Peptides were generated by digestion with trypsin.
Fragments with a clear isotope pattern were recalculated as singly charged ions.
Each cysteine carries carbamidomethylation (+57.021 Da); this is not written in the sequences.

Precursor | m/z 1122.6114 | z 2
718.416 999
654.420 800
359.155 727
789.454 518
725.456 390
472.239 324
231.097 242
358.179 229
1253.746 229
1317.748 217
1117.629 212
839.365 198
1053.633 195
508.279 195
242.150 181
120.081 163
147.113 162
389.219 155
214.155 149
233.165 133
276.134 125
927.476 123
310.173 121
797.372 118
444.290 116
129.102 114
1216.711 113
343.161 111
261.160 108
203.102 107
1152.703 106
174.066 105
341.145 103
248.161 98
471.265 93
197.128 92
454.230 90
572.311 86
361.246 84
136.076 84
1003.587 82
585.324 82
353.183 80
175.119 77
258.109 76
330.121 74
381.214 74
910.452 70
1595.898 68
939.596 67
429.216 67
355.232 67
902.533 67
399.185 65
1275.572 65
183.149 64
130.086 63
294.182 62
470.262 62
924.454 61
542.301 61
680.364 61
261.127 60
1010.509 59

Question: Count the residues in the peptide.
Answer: 20 residues in total.

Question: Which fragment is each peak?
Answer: 129.102: y1-H2O, 130.086: y1-NH3, 147.113: y1, 203.102: a2, 214.155: int QL-CO, 231.097: b2, 242.150: int QL, 248.161: y2, 258.109: int EQ, 261.127: int IM[+15.9949], 341.145: b3-H2O, 343.161: int LDN, 355.232: int QLL, 358.179: int PIM[+15.9949], 359.155: b3, 361.246: y3, 429.216: int APIM[+15.9949], 454.230: b4-H2O, 470.262: int QLLD, 471.265: int PIM[+15.9949]L, 472.239: b4, 508.279: y4, 572.311: int PIM[+15.9949]LT, 585.324: b5, 654.420: y6-CH4SO, 718.416: y6, 725.456: y7-CH4SO, 789.454: y7, 797.372: b7-NH3, 902.533: y8, 910.452: b8-NH3, 927.476: b8, 1003.587: y9, 1010.509: b9-H2O, 1053.633: y10-CH4SO, 1117.629: y10, 1152.703: y11-CH4SO, 1253.746: y12-CH4SO, 1317.748: y12, 1595.898: y15-CH4SO

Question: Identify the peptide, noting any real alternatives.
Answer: TEQLLDNLTVNTIAPIM[+15.9949]LTK (secure)

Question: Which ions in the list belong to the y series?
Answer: y1, y2, y3, y4, y6, y7, y8, y9, y10 and y12.

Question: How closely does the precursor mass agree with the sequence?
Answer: The mass error is 0.0 ppm, as the calculated m/z is 1122.6114.